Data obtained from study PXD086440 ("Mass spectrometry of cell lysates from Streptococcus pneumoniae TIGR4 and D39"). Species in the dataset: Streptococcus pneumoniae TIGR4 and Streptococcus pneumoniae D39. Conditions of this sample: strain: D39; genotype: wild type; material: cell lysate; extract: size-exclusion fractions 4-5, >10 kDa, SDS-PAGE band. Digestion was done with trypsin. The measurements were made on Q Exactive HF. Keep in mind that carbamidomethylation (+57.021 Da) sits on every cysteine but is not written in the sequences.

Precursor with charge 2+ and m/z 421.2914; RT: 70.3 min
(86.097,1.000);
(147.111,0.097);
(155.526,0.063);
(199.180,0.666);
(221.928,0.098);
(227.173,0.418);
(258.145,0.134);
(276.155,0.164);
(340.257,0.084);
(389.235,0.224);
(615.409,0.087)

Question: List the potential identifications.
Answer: {"LLLILEK": "near certain"}

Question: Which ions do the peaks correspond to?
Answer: y_1 (147.111); y_2 (276.155); y_3 (389.235); y_5 (615.409); b_2 (227.173); b_3 (340.257); y_2-H2O (258.145); a_2 (199.180); imm. L/I (86.097)

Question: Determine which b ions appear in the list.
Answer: b2 and b3.

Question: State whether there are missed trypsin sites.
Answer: Missed cleavages: none.